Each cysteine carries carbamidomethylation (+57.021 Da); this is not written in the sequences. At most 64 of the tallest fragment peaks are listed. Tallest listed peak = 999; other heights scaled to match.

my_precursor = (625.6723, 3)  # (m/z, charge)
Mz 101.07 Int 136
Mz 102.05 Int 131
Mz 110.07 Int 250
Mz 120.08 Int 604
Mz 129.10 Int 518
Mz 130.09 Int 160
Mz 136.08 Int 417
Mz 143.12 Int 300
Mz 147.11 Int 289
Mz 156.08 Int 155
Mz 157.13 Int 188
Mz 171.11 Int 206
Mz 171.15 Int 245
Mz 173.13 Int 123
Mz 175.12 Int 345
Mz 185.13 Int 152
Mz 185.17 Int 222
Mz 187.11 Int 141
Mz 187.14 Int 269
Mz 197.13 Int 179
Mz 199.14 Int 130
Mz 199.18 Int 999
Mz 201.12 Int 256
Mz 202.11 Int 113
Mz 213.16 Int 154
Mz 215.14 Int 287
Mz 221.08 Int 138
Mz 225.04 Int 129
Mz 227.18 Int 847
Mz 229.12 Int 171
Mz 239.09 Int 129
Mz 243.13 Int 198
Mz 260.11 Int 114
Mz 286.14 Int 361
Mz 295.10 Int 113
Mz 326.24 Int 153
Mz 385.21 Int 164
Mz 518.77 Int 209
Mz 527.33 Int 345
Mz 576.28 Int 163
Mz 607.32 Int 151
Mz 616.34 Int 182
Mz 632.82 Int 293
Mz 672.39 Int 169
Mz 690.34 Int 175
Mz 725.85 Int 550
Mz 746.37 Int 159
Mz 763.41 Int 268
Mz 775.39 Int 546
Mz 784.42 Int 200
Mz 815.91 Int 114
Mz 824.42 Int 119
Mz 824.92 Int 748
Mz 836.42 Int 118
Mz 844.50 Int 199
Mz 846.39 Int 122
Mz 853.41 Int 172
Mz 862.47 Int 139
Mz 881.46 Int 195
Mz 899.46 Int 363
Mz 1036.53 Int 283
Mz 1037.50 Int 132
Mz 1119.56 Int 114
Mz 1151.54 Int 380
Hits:
* ILVVADIN(+0.98)HDEQPALAR | 98%
Modifications: deamidation on N8
Theoretical neutral mass: 1873.9898 Da
Share of listed intensity explained: 60%
Cleavages seen: 12 of 16
Protein match: UspA domain-containing protein (VC_1433, Q9KS28)
Residues: 7-23
Measured neutral mass: 1873.995 Da
Ions assigned: a2 199.18, b2 227.18, y15 2+ 824.92, y13 2+ 725.85, y14 2+ 775.39, y10 1151.54, y8 899.46, int(VAD) 286.14, y5 527.33, y1 175.12, int(VA-CO) 143.12, y11 2+ 632.82, y9 1036.53, immonium H 110.07, int(VV-CO) 171.15, int(LV-CO) 185.17, y9 2+ 518.77, int(VA) 171.11, y7 784.42, y16 2+ 881.46, int(AL-CO) 157.13, y12 2+ 690.34, int(DI) 229.12, int(VVAD) 385.21, y10 2+ 576.28, int(LV) 213.16, b3 326.24, int(AL) 185.13, immonium Q 101.07, immonium E 102.05, int(VV) 199.14, y15-H2O 2+ 815.91

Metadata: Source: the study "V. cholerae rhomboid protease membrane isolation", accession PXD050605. Sample organism: Vibrio cholerae O1 biovar El Tor str. N16961. Conditions of this sample: strain: N16961; material: membrane fraction; fraction: gel band 10. The proteins underwent trypsin digestion. Which instrument? Orbitrap Fusion Lumos.